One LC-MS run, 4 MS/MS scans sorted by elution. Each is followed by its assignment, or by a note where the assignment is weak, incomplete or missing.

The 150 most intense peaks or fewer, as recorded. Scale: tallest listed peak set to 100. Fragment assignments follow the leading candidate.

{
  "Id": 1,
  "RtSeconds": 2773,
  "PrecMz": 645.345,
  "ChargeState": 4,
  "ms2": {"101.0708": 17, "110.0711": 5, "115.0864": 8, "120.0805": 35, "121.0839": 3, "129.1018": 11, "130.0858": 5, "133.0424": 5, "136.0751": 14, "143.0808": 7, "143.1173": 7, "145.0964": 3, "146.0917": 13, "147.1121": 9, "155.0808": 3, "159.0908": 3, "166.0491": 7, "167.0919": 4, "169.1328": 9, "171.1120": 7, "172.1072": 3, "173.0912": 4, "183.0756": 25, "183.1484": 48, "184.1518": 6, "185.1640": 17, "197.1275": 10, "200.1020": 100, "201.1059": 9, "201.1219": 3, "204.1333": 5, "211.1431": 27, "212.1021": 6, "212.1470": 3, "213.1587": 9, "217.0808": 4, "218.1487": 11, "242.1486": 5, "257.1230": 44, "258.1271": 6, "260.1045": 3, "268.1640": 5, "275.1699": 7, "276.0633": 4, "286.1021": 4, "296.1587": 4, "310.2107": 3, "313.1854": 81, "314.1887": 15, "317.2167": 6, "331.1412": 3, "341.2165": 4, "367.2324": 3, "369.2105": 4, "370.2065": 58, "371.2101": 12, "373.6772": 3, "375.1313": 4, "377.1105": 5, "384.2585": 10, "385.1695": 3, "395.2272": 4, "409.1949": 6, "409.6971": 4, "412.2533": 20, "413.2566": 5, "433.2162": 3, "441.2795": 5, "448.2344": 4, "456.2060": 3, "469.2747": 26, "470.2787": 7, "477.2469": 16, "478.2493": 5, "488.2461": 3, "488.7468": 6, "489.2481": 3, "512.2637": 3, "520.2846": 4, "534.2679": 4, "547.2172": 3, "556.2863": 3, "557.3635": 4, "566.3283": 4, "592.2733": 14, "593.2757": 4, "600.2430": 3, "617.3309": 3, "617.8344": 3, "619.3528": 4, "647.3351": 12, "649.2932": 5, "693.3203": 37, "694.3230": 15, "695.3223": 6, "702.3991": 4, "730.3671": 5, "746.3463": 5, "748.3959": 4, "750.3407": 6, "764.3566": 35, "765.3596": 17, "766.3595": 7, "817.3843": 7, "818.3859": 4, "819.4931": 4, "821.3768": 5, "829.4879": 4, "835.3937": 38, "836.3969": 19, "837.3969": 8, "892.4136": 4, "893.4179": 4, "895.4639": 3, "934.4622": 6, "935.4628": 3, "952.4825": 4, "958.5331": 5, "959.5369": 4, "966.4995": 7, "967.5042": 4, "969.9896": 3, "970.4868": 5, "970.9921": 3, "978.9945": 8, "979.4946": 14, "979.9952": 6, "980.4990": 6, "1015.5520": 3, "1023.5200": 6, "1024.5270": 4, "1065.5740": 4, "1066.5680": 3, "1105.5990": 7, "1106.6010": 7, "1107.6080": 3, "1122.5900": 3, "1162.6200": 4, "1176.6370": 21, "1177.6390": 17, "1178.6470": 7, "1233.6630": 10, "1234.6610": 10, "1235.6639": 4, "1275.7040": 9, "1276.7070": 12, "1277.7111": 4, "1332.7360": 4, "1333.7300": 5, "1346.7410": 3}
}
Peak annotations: 147.1121 y1 +K, 218.1487 y2 +A, 317.2167 y3 +V, 477.2469 y4 +C[Carbamidomethyl], 592.2733 y5 +D, 693.3203 y6 +T, 764.3566 y7 +A, 835.3937 y8 +A, 934.4622 y9 +V, 978.9945 y18²⁺, 200.1020 b2 +AQ, 313.1854 b3 +L, 412.2533 b4 +V, 129.1018 y1-H2O, 130.0858 y1-NH3, 201.1219 y2-NH3, 746.3463 y7-H2O, 373.6772 y7-H2O²⁺, 817.3843 y8-H2O, 409.1949 y8-H2O²⁺, 969.9896 y18-H2O²⁺, 970.4868 y18-NH3²⁺, 183.0756 b2-NH3, 296.1587 b3-NH3, 395.2272 b4-NH3, 172.1072 a2, 384.2585 a4, 115.0864 AA-CO internal, 143.0808 AA internal, 143.1173 AV-CO internal, 145.0964 AT-CO internal, 155.0808 AT-H2O internal, 169.1328 VP-CO internal, 171.1120 AV internal, 173.0912 AT internal, 183.1484 PL-CO internal, 185.1640 LV-CO internal, 197.1275 VP internal, 211.1431 PL internal, 213.1587 LV internal, 217.0808 TD internal, 242.1486 QL internal, 260.1045 C[Carbamidomethyl]V internal, 276.0633 DC[Carbamidomethyl] internal, 310.2107 LVP internal, 331.1412 C[Carbamidomethyl]VA internal, 341.2165 QLV internal, 375.1313 DC[Carbamidomethyl]V internal, 377.1105 TDC[Carbamidomethyl] internal, 101.0708 imm. Q, 110.0711 imm. H, 120.0805 imm. F, 133.0424 imm. C(cam), 121.0839 imm. F M+1, 184.1518 PL-CO internal M+1, 201.1059 b2 M+1, 212.1470 PL internal M+1, 314.1887 b3 M+1, 409.6971 y8-H2O²⁺ M+1, 413.2566 b4 M+1, 478.2493 y4 M+1, 593.2757 y5 M+1, 694.3230 y6 M+1, 695.3223 y6 M+2, 765.3596 y7 M+1, 766.3595 y7 M+2, 818.3859 y8-H2O M+1, 836.3969 y8 M+1, 837.3969 y8 M+2, 935.4628 y9 M+1, 970.9921 y18-NH3²⁺ M+1, 979.4946 y18²⁺ M+1, 979.9952 y18²⁺ M+2, 980.4990 y18²⁺ M+3
Match: AQLVPLPVSVH[Carbamidomethyl]VEFAVAATDC[Carbamidomethyl]VAK (toss-up); else AQLVPLPVSVHVE[Carbamidomethyl]FAVAATDC[Carbamidomethyl]VAK (long shot)
Same sequence; the site is what is uncertain.

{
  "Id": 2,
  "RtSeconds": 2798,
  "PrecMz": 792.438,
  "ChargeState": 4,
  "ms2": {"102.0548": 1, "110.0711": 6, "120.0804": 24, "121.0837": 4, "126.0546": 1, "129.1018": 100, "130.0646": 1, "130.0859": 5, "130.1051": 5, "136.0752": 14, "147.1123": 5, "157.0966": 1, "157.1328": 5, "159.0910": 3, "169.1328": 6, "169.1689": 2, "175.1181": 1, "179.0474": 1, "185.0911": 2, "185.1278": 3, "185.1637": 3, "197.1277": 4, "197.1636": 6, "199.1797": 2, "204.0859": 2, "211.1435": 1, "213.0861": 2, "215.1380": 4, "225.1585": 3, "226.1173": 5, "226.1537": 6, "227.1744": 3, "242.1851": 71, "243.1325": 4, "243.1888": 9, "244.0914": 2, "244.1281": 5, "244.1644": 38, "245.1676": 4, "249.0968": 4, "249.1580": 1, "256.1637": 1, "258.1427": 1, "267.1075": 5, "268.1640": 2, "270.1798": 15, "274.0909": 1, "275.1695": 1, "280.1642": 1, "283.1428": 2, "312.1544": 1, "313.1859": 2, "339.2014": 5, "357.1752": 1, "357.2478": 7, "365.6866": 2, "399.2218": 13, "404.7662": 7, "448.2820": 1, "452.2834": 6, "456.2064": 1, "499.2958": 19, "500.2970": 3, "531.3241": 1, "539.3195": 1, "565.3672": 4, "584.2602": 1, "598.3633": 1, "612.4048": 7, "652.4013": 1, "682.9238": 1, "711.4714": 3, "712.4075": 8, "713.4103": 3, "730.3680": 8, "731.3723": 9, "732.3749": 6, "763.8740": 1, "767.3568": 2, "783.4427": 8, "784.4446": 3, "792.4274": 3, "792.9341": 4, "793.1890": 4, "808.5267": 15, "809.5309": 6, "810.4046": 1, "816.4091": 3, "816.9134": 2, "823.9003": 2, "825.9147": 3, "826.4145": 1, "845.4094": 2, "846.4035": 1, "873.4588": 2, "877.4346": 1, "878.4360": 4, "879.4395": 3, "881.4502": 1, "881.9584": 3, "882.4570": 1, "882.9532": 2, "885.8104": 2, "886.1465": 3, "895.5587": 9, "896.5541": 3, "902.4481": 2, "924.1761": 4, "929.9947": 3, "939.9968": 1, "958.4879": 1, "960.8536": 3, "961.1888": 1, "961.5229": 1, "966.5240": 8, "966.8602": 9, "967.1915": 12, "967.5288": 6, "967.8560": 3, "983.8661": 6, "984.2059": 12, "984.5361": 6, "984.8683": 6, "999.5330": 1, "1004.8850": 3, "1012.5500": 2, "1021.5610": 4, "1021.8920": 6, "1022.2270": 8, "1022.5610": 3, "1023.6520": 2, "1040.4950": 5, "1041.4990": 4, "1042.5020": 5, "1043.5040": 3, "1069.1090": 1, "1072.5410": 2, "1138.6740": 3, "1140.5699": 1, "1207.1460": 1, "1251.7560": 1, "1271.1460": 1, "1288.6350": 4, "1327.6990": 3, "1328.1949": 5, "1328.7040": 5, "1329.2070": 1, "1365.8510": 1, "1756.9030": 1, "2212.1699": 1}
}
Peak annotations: 147.1123 y1 +K, 244.1644 y2 +P, 357.2478 y3 +L, 612.4048 y6 +AAI, 711.4714 y7 +V, 808.5267 y8 +P, 404.7662 y8²⁺, 895.5587 y9 +S, 448.2820 y9²⁺, 1023.6520 y10 +K, 1138.6740 y11 +D, 1251.7560 y12 +I, 682.9238 y13²⁺ +L, 885.8104 y23³⁺, 966.5240 y25³⁺ +EL, 157.0966 b1 +[Carbamidomethyl]-V, 270.1798 b2 +I, 399.2218 b3 +E, 763.8740 b12²⁺, 845.4094 b13²⁺ +Y, 958.4879 b15²⁺ +IL, 1072.5410 b17²⁺ +ID, 130.0859 y1-NH3, 226.1537 y2-H2O, 129.1018 a1, 242.1851 a2, 157.1328 AI-CO internal, 169.1328 PV-CO internal, 185.0911 SP internal, 185.1278 AI internal, 197.1277 PV internal, 199.1797 IL-CO internal, 211.1435 LP internal, 215.1380 IE-CO internal, 227.1744 IL internal, 243.1325 IE internal, 244.0914 DQ internal, 244.1281 DK internal, 256.1637 AAI internal, 268.1640 PVA internal, 313.1859 KSP internal, 339.2014 PVAA internal, 357.1752 LDQ internal, 452.2834 PVAAI internal, 565.3672 PVAAIL internal, 102.0548 imm. E, 110.0711 imm. H, 136.0752 imm. Y, 130.1051 a1 M+1, 243.1888 a2 M+1, 245.1676 y2 M+1, 809.5309 y8 M+1, 886.1465 y23³⁺ M+1, 896.5541 y9 M+1, 966.8602 y25³⁺ M+1, 967.1915 y25³⁺ M+2, 967.5288 y25³⁺ M+3
Match: [Carbamidomethyl]-VIELDQYLDKDHYILIDKSPVAAILPK (likely)

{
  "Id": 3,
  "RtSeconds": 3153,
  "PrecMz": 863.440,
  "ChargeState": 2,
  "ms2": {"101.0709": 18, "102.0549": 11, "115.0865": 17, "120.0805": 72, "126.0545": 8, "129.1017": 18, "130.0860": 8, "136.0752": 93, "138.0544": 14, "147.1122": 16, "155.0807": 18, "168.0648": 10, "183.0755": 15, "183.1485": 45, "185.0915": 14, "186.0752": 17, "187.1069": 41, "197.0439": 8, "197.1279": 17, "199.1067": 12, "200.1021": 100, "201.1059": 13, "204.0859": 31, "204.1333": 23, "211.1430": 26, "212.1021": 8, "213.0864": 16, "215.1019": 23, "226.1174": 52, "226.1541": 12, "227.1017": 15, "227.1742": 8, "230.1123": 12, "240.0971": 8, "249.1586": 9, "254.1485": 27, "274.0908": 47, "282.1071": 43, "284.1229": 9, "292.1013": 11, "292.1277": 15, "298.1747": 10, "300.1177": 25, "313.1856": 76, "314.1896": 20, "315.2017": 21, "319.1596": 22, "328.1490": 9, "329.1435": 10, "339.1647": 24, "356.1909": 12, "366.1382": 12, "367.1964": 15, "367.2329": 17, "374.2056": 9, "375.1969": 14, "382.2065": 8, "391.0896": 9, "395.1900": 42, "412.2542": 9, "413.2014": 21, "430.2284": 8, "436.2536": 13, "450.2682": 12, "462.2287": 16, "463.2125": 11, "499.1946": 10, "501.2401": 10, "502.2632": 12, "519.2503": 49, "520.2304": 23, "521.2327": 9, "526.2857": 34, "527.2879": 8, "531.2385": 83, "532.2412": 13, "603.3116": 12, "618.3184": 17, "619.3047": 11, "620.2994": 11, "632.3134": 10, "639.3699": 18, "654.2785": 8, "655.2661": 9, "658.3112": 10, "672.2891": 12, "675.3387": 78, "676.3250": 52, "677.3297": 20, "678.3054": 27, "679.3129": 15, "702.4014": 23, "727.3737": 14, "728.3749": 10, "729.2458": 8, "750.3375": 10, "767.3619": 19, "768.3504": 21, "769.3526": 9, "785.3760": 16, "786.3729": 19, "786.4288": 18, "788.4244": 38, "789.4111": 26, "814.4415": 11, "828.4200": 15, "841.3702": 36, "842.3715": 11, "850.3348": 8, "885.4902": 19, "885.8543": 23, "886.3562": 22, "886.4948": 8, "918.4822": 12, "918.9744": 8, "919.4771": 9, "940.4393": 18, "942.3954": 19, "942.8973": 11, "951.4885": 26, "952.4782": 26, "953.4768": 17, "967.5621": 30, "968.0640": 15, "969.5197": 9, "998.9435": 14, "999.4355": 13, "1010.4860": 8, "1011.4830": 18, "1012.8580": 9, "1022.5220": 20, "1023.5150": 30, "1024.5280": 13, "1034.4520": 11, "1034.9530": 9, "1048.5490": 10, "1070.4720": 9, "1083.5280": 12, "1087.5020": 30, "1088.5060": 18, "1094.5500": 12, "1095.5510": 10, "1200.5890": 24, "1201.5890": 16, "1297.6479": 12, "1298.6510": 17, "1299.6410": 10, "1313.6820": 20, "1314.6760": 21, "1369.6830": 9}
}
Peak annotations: 147.1122 y1 +K, 319.1596 y2 +D[Carbamidomethyl], 531.2385 y4 +PD, 678.3054 y5 +F, 841.3702 y6 +Y, 940.4393 y7 +V, 1087.5020 y8 +F, 1200.5890 y9 +L, 1313.6820 y10 +I, 213.0864 b2 +DP, 300.1177 b3 +S, 413.2014 b4 +I, 526.2857 b5 +I, 639.3699 b6 +L, 786.4288 b7 +F, 129.1017 y1-H2O, 130.0860 y1-NH3, 1070.4720 y8-NH3, 282.1071 b3-H2O, 395.1900 b4-H2O, 185.0915 a2, 298.1747 PSI internal, 120.0805 imm. F, 136.0752 imm. Y, 527.2879 b5 M+1, 532.2412 y4 M+1, 679.3129 y5 M+1, 842.3715 y6 M+1, 1088.5060 y8 M+1, 1201.5890 y9 M+1, 1314.6760 y10 M+1
Match: DPSIILFVYFPDD[Carbamidomethyl]K (toss-up); else DPSIILFVYFPDDK[Carbamidomethyl] (long shot)
Same sequence; the site is what is uncertain.

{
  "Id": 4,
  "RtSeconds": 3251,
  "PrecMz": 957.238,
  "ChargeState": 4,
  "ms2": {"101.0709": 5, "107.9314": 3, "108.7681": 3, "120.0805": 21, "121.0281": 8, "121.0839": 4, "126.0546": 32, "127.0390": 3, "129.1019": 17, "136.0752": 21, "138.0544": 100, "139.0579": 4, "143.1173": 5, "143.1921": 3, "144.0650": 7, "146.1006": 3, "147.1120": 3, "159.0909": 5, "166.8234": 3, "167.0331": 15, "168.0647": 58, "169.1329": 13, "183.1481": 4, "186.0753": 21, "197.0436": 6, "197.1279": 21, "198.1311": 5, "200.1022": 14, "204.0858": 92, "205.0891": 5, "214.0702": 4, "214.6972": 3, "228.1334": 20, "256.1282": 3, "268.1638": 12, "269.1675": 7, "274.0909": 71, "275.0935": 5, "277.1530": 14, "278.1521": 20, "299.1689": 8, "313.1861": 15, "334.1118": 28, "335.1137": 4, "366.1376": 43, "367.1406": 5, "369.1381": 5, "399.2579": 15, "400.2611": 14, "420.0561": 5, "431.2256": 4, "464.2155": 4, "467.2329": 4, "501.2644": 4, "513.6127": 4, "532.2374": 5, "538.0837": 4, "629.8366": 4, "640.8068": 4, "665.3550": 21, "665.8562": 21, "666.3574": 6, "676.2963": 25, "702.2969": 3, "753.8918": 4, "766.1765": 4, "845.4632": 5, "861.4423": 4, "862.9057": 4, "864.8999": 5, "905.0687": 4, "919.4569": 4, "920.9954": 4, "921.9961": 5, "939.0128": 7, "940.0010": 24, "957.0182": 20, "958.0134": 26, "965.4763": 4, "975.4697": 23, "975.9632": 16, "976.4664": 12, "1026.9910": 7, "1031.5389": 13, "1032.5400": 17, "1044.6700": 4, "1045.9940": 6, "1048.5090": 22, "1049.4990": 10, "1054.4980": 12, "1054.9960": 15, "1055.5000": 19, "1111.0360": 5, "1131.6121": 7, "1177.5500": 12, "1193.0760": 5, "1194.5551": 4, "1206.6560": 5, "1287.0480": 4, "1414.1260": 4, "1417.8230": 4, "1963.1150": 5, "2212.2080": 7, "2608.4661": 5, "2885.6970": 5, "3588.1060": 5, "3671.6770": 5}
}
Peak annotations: 147.1120 y1 +K, 278.1521 y2 +M, 464.2155 y4 +AD, 676.2963 y6 +PD, 1048.5090 y9 +PFK, 1177.5500 y10 +E, 975.4697 y18²⁺, 1054.4980 y20²⁺ +GT, 1111.0360 y21²⁺ +L, 861.4423 b7, 431.2256 b7²⁺, 1031.5389 b9 +GI, 629.8366 b11²⁺ +VQ, 665.3550 b12²⁺ +A, 939.0128 b17²⁺, 129.1019 y1-H2O, 1045.9940 y20-NH3²⁺, 143.1173 a2, 256.1282 GTP internal, 299.1689 VQA internal, 313.1861 QAL internal, 532.2374 PASFE internal, 101.0709 imm. Q, 120.0805 imm. F, 136.0752 imm. Y, 121.0839 imm. F M+1, 665.8562 b12²⁺ M+1, 666.3574 b12²⁺ M+2, 975.9632 y18²⁺ M+1, 976.4664 y18²⁺ M+2, 1032.5400 b9 M+1, 1054.9960 y20²⁺ M+1, 1055.5000 y20²⁺ M+2
Match: GIC[Carbamidomethyl]QRFVGIVQALYLGTPASFEAAVEPFKPDADMK (very likely)

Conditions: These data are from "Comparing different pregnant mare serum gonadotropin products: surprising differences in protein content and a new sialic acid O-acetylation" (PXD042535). Source species: Equus caballus. The study compares the protein composition and the site-specific N-glycosylation of four commercial pregnant mare serum gonadotropin (equine chorionic gonadotropin) products by proteomics. Each product is one run, analysed for protein identification and glycopeptides. Experimental condition: material: pregnant mare serum gonadotropin product; product: company A. Digested with trypsin. Which instrument? Q Exactive.